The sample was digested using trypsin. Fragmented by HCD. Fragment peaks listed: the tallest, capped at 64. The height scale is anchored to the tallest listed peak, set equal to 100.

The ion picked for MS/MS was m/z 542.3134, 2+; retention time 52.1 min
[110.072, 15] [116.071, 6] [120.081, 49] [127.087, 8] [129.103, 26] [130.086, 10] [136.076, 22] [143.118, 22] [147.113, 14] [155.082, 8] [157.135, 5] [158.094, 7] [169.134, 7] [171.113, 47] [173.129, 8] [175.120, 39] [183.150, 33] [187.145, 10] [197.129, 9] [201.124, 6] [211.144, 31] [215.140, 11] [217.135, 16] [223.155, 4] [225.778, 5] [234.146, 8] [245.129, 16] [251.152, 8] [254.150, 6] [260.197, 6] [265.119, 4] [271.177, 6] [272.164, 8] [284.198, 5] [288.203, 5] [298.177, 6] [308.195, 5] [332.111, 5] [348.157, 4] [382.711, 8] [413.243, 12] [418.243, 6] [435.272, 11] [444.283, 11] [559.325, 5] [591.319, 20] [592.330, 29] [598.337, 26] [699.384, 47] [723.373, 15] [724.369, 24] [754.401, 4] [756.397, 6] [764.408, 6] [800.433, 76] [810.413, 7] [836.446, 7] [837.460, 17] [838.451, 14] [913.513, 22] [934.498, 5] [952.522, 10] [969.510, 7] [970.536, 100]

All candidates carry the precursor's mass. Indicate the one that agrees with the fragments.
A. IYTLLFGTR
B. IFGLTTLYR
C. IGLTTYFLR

The answer is C. Matched ions (b and y): 2 for A, 2 for B and 10 for C.

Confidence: secure
Annotated peaks:
120.081: imm F
136.076: imm Y
143.118: a2
158.094: y1-NH3
171.113: b2
175.120: y1
187.145: LT-CO internal
197.129: LT-H2O internal
215.140: LT internal
265.119: TY internal
271.177: y2-NH3
284.198: b3
288.203: y2
418.243: y3-NH3
435.272: y3
598.337: y4
699.384: y5
800.433: y6
913.513: y7
952.522: y8-H2O
970.536: y8